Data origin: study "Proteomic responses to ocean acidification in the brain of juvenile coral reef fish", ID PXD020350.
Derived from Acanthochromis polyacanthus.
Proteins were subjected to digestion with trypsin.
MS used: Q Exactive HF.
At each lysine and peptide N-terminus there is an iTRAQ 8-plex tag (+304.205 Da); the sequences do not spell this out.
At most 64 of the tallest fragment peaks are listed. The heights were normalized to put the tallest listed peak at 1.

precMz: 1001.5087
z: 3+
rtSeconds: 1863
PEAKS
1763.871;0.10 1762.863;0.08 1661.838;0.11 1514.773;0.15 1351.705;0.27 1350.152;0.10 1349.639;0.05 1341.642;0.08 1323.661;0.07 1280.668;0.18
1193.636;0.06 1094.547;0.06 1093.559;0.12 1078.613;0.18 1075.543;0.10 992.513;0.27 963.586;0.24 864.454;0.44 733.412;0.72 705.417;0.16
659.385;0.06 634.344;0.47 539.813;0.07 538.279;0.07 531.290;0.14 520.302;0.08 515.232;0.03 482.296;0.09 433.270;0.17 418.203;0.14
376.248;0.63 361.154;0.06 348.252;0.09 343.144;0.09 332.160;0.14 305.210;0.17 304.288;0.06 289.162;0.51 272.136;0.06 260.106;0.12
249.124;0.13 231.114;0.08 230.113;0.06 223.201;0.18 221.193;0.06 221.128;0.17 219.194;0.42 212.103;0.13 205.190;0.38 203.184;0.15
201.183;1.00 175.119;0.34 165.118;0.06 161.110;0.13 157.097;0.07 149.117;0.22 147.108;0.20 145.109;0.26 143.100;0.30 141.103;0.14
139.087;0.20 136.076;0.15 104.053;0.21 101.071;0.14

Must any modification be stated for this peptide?
No, nothing to report.

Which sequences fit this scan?
AGSNVMQTFTFYASDDKLENR (high, 99%)

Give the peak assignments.
immonium Q 101.071
immonium M 104.053
immonium Y 136.076
y1+ 175.119
internal QT-H2O 212.103
internal TF-CO 221.128
internal QT 230.113
internal VM 231.114
internal TF 249.124
internal MQ 260.106
y2-NH3+ 272.136
y2+ 289.162
tag ion 305.210
internal MQT-H2O 343.144
a1+ 348.252
internal MQT 361.154
b1+ 376.248
y3+ 418.203
b2+ 433.270
y5++ 482.296
b3+ 520.302
y4+ 531.290
y6++ 539.813
b4+ 634.344
a5+ 705.417
b5+ 733.412
b6+ 864.454
y5+ 963.586
b7+ 992.513
b8-H2O+ 1075.543
y6+ 1078.613
b8+ 1093.559
y7+ 1193.636
y8+ 1280.668
b10-H2O+ 1323.661
y9+ 1351.705
y10+ 1514.773
y11+ 1661.838

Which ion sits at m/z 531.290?
The signal at m/z 531.290 corresponds to y4+, namely the last 4 residues (LENR), charge 1+.